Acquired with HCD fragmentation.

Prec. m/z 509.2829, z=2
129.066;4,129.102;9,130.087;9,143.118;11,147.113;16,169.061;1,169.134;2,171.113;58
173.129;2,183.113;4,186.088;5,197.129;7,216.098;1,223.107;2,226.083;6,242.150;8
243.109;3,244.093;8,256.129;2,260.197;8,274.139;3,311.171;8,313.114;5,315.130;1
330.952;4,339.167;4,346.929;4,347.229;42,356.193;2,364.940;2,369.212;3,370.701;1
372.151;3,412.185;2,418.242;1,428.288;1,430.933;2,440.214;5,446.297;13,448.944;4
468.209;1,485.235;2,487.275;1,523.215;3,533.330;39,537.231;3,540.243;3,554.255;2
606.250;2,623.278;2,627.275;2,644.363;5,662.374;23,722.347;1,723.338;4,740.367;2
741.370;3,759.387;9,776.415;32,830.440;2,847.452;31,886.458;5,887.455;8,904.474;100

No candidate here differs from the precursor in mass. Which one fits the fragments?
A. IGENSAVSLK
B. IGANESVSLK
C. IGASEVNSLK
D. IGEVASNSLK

Best fit: B
Match counts for b and y ions: 7 for A, 13 for B, 8 for C and 6 for D.

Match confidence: 99%
Fragment assignments:
  904.474 y9+
  171.113 b2+
  347.229 y3+
  533.330 y5+
  776.415 y7+
  847.452 y8+
  662.374 y6+
  147.113 y1+
  446.297 y4+
  143.118 a2+
  130.087 y1-NH3+
  759.387 y7-NH3+
  129.102 y1-H2O+
  244.093 NE internal
  260.197 y2+
  242.150 b3+
  887.455 y9-NH3+
  226.083 NE-H2O internal
  644.363 y6-H2O+
  886.458 y9-H2O+
  186.088 AN internal
  339.167 b4-NH3+
  129.066 GA internal
  274.139 SVS internal
  243.109 GAN internal
  372.151 GANE internal
  356.193 b4+
  256.129 SVS-H2O internal
  554.255 b6-H2O+
  485.235 b5+
  216.098 NE-CO internal
  315.130 ANE internal
  428.288 y4-H2O+
  468.209 b5-NH3+